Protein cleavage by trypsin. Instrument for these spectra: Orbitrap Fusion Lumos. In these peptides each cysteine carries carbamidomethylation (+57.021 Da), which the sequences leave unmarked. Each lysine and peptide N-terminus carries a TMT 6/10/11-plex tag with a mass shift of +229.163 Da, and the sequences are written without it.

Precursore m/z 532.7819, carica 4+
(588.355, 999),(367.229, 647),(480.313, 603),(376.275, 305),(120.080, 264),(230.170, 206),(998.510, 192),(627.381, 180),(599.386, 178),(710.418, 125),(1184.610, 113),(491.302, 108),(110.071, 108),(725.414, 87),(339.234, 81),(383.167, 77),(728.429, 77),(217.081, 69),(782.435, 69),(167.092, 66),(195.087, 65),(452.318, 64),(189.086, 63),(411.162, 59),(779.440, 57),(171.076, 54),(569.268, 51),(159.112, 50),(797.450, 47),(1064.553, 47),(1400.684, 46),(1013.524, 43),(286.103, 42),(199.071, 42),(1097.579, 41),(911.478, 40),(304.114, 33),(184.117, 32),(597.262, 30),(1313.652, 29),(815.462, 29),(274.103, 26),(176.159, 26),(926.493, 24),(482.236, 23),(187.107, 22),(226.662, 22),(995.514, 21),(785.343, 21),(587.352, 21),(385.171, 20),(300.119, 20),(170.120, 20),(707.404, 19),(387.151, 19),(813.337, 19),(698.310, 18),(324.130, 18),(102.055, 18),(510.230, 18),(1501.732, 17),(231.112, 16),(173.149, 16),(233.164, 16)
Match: HLFTSESVSEGHPDK
Confidence in the match: 99%
Alternative assignments: none close
PTMs: only the fixed ones
Calculated monoisotopic mass: 2127.1002 Da
Precursor error: -0.8 ppm
Matched intensity: 91%
Bond coverage: 14 of 14
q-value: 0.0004
Observed mass: 2127.098 Da
Ion assignments: 102.06 [immonium E], 110.07 [immonium H], 120.08 [immonium F], 159.11 [internal SV-CO], 167.09 [internal GH-CO], 171.08 [internal TS-H2O], 184.12 [b1++], 187.11 [internal SV], 189.09 [internal TS], 195.09 [internal GH], 199.07 [internal SE-H2O], 217.08 [internal SE], 230.17 [intact tag], 274.10 [internal SEG], 286.10 [internal SES-H2O], 304.11 [internal SES], 324.13 [internal EGH], 339.23 [a1+], 367.23 [b1+], 376.28 [y1+], 411.16 [internal SEGH], 452.32 [a2+], 480.31 [b2+], 491.30 [y2+], 588.36 [y3+], 599.39 [a3+], 627.38 [b3+], 707.40 [y4-H2O+], 710.42 [b4-H2O+], 725.41 [y4+], 728.43 [b4+], 782.44 [y5+], 797.45 [b5-H2O+], 815.46 [b5+], 911.48 [y6+], 926.49 [b6-H2O+], 998.51 [y7+], 1013.52 [b7-H2O+], 1064.55 [prec++], 1097.58 [y8+], 1184.61 [y9+], 1313.65 [y10+], 1400.68 [y11+], 1501.73 [y12+]